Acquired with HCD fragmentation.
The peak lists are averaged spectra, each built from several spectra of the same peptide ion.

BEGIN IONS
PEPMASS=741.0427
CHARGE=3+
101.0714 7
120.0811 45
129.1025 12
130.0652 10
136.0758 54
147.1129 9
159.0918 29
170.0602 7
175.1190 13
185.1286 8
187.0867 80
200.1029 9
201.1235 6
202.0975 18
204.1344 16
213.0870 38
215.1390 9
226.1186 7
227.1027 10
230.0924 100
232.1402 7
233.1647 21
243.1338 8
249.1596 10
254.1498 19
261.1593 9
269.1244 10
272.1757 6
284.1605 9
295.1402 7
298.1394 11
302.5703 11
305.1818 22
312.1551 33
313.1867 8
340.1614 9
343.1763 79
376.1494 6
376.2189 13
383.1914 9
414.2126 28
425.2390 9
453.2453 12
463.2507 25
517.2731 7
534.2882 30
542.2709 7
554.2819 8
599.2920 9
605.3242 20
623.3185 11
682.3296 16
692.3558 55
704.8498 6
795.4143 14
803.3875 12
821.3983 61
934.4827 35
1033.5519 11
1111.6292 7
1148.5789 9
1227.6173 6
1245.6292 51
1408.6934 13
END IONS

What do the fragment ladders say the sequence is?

Given a precursor m/z of 741.0427 and a charge of 3+, the neutral mass equals 2220.106 Da.

y series | from C-terminus | start H2O + H+ (19.018):
y1 147.1129: +128.0951 = K
y2 204.1344: +57.0215 = G
y3 305.1818: +101.0474 = T
y4 376.2189: +71.0371 = A
y5 463.2507: +87.0318 = S
y6 534.2882: +71.0375 = A
y7 605.3242: +71.0360 = A
y8 692.3558: +87.0316 = S
y9 821.3983: +129.0425 = E
y10 934.4827: +113.0844 = L/I
y11 1033.5519: +99.0692 = V
y12 1148.5789: +115.0270 = D
y13 1245.6292: +97.0503 = P
y14 1408.6934: +163.0642 = Y
Gap from the last y ion to MH+: 812.42 = a gap (residues unknown)

b series read N-terminus first; origin at a proton (1.007):
b? 230.0924: +229.0851 = a gap that fits D + N (order open)
b? 343.1763: +113.0839 = L/I
b? 414.2126: +71.0363 = A
b? 542.2709: +128.0583 = Q
b? 599.2920: +57.0211 = G

Given the precursor mass, the b ion at 599.2920 and the y ion at 1408.6934 break bonds that are 214.14 apart: a gap that fits L/I + T (order open)

Reading, N- to C-terminus: [229.0851 Da]LAQG[214.14 Da]YPDVLESAASATGK (unresolved stretches are given as masses). I and L are not distinguished.

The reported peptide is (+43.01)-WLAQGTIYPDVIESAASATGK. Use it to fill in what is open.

229.0851 = (+43.01)-W (calculated 229.085)
214.14 = TI (calculated 214.132)
Calculated mass 2220.106 Da; observed 2220.106 Da.

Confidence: 99%
Peak identities:
y1 147.1129
y2 204.1344
y3 305.1818
y4 376.2189
y5 463.2507
y6 534.2882
y7 605.3242
y8 692.3558
y9 821.3983
y10 934.4827
y11 1033.5519
y12 1148.5789
y13 1245.6292
y13++ 623.3185
y14 1408.6934
y14++ 704.8498
b1 230.0924
b2 343.1763
b3 414.2126
b4 542.2709
b5 599.2920
y1-H2O 129.1025
y9-H2O 803.3875
y13-H2O 1227.6173
b6-H2O 682.3296
b7-H2O 795.4143
a1 202.0975
LA internal 185.1286
AQ internal 200.1029
PD internal 213.0870
TI internal 215.1390
IE internal 243.1338
PDV internal 312.1551
LAQ internal 313.1867
YPD internal 376.1494
PDVI internal 425.2390
PDVIE internal 554.2819
immonium Q 101.0714
immonium Y 136.0758
immonium W 159.0918